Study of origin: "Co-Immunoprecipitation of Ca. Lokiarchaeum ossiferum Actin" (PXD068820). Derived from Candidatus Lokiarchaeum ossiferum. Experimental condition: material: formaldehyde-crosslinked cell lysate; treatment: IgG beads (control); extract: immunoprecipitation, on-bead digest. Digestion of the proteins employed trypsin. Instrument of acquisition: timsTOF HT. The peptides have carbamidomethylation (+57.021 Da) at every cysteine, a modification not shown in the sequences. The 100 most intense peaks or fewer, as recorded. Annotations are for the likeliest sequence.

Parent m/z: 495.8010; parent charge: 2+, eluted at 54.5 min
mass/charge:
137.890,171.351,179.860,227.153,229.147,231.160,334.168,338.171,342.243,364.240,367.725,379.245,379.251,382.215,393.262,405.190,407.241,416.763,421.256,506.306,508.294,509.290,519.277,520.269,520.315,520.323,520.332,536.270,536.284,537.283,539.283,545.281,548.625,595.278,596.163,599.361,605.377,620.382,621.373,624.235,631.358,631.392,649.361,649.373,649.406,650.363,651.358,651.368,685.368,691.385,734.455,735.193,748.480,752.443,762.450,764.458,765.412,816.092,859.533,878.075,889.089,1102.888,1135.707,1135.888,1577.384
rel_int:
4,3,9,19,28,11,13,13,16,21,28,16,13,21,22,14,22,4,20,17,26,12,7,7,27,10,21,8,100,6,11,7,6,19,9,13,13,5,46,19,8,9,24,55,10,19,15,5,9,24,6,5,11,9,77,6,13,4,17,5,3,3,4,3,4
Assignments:
342.243,y3+
407.241,VGHI internal
421.256,b8-H2O++
536.284,b5+
537.283,b5+ isotope
621.373,a6+
631.358,b6-H2O+
649.361,b6+
649.406,y6+
650.363,b6+ isotope
651.368,b6+ 2nd isotope
734.455,a7+
748.480,y7+
762.450,b7+
Candidates, best first:
1) LEVGHILPL	probable
Mods: none
Chemical formula: C47H79N11O12
Monoisotopic mass: 989.5910 Da
Precursor error: -3.5 ppm
Explained intensity: 36%
Backbone bonds with an ion: 5 of 8
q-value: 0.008
Source protein: Alanine dehydrogenase (NEF87_000649, A0ABY6HLI1)
Protein positions: 316-324
Precursor neutral mass: 989.587 Da